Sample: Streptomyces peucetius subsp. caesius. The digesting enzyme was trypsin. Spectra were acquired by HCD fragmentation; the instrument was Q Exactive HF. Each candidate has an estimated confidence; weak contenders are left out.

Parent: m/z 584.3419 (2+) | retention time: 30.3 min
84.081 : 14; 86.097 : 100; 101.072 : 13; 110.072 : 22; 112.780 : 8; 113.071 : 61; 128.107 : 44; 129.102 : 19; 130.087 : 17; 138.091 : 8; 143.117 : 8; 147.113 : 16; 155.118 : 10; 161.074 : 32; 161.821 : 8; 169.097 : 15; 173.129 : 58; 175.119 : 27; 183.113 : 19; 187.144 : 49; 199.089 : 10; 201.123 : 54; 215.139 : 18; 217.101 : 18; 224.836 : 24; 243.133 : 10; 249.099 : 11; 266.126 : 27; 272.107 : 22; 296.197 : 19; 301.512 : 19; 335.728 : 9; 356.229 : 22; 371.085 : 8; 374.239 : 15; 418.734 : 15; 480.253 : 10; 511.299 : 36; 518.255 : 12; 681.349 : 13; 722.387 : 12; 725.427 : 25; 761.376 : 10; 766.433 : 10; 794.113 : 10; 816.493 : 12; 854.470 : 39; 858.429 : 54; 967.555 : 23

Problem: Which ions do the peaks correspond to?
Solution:
y1: 147.113
y3: 374.239
y4: 511.299
y6: 725.427
y7: 854.470
y8: 967.555
b2: 201.123
y1-H2O: 129.102
y1-NH3: 130.087
y3-H2O: 356.229
y7-H2O++: 418.734
b2-H2O: 183.113
b3-H2O: 296.197
a2: 173.129
internal-TI-CO: 187.144
internal-TI: 215.139
internal-IE: 243.133
internal-HQ: 266.126
internal-TLHQ: 480.253
imm(K-NH3): 84.081
imm(L/I): 86.097
imm(Q): 101.072
imm(H): 110.072

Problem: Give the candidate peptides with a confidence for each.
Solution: VTIETLHQVK (99%)